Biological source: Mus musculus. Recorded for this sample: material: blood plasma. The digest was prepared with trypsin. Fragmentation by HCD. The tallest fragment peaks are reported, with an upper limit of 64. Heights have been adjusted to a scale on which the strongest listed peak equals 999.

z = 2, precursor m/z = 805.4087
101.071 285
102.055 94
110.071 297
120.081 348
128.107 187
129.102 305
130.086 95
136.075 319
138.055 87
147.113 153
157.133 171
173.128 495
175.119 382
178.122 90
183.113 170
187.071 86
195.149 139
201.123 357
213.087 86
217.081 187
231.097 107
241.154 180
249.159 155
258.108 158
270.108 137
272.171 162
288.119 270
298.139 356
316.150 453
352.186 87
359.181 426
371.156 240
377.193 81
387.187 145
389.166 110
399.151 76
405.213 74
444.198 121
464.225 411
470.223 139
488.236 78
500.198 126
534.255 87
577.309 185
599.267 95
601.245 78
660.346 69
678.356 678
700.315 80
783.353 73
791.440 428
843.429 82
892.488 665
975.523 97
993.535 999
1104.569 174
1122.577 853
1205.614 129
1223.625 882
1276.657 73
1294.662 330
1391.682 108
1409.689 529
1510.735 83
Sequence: VTDATETTITISW[Oxidation]R
How sure: good
Modifications: oxidation on W13; Chemical formula: C69H112N18O26; Calculated mass: 1608.7995 Da; Precursor error: +2.1 ppm; Matched intensity: 73%; From protein: Fibronectin (Fn1, P11276); Protein positions: 1912-1925; Taxon: Mus musculus; Measured neutral mass: 1608.803 Da
Fragment assignments: [(993.535, "y8"), (1223.625, "y10"), (1122.577, "y9"), (678.356, "y5"), (892.488, "y7"), (1409.689, "y12"), (173.128, "a2"), (316.150, "b3"), (791.440, "y6"), (359.181, "y2-H2O"), (464.225, "y3"), (175.119, "y1"), (201.123, "b2"), (298.139, "b3-H2O"), (1294.662, "y11"), (288.119, "internal TDA"), (217.081, "internal TD"), (577.309, "y4"), (1104.569, "y9-H2O"), (183.113, "b2-H2O"), (387.187, "b4"), (470.223, "b5-H2O"), (270.108, "internal TDA-H2O"), (1205.614, "y10-H2O"), (389.166, "internal TDAT"), (1391.682, "y12-H2O"), (231.097, "internal TE"), (975.523, "y8-H2O"), (599.267, "b6-H2O"), (102.055, "immonium E"), (213.087, "internal TE-H2O"), (187.071, "internal DA"), (1510.735, "y13"), (377.193, "y2"), (700.315, "b7-H2O"), (488.236, "b5"), (1276.657, "y11-H2O"), (660.346, "y5-H2O")]